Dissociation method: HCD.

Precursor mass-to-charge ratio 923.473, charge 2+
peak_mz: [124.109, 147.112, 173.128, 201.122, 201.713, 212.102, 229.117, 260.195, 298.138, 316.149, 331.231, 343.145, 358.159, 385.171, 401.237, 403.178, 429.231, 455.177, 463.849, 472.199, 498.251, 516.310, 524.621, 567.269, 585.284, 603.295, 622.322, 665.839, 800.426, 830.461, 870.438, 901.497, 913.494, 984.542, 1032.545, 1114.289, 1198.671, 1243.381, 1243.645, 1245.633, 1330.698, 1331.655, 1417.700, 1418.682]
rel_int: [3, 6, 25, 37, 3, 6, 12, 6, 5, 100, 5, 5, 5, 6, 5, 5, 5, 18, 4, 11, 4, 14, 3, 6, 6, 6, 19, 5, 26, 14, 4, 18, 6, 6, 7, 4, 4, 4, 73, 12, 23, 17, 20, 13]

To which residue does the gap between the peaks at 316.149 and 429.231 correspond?
Observed difference: 113.082. Matching residue: leucine or isoleucine (L/I). Residue mass: 113.084.

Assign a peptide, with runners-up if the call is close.
* SLDLSSPNMANTVNAALK - 0.99

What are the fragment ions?
y1 at 147.11, a2 at 173.13, b2 at 201.12, internal-PN at 212.10, internal-LD at 229.12, y2 at 260.20, b3-H2O at 298.14, b3 at 316.15, y3 at 331.23, a4 at 401.24, internal-DLSS at 403.18, b4 at 429.23, b5-H2O at 498.25, y5 at 516.31, b6-H2O at 585.28, b6 at 603.30, y12++ at 622.32, y13++ at 665.84, y8 at 830.46, y9 at 901.50, y10 at 1032.55, y12 at 1243.65, y14 at 1417.70